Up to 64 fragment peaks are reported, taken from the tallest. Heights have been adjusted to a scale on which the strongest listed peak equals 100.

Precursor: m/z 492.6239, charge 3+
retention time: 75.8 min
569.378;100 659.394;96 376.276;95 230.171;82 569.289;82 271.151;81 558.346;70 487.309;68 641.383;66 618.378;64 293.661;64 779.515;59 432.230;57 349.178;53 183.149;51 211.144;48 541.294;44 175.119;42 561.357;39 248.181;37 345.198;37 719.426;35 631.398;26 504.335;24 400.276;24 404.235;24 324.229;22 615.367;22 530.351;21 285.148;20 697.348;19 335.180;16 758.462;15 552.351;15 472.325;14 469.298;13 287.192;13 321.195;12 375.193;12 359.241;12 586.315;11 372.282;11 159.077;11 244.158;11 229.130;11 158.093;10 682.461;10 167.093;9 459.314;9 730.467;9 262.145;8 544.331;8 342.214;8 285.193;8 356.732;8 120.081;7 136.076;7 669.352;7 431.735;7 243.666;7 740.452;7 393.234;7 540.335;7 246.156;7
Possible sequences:
  [+229.1629]-DSHQPLPLLAR: 99%
PTMs: a TMT 6/10/11-plex tag on the N-terminus
Calculated mass: 1474.8459 Da
Precursor error: +2.7 ppm
Share of listed intensity explained: 39%
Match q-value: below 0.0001
Protein match: Dual specificity protein phosphatase 15 (Dusp15, Q8R4V2)
Residues: 207-217
Organism: Mus musculus
Order not shown by the fragments: none
Ions assigned: 569.38 (y5), 230.17 (whole tag), 569.29 (b3), 779.52 (y7), 432.23 (b2), 349.18 (b4++), 541.29 (a3), 175.12 (y1), 345.20 (b1), 404.24 (a2), 324.23 (int(LPL)), 285.15 (b3++), 697.35 (b4), 552.35 (y5-NH3), 472.33 (y4), 359.24 (y3), 229.13 (y2-NH3), 158.09 (y1-NH3), 682.46 (y6), 342.21 (y3-NH3), 285.19 (y5++), 669.35 (a4), 246.16 (y2)
Likely co-fragmented peptide: [+229.1629]-GLSATVTGGQK[+229.1629]/3 at m/z 492.97, with 376.28 (y1), 400.28 (b2), 487.31 (b3), 504.34 (y2), 558.35 (b4), 561.36 (y3), 618.38 (y4), 659.39 (b5), 719.43 (y5), 758.46 (b6)

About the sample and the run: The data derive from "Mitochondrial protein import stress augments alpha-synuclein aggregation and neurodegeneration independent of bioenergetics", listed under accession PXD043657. Sample from Mus musculus. Recorded for this sample: material: spinal cord, Triton X-100 insoluble fraction; extract: 0.5% Triton X-100 insoluble fraction. The digest was prepared with trypsin. MS/MS acquired on Orbitrap Fusion Lumos.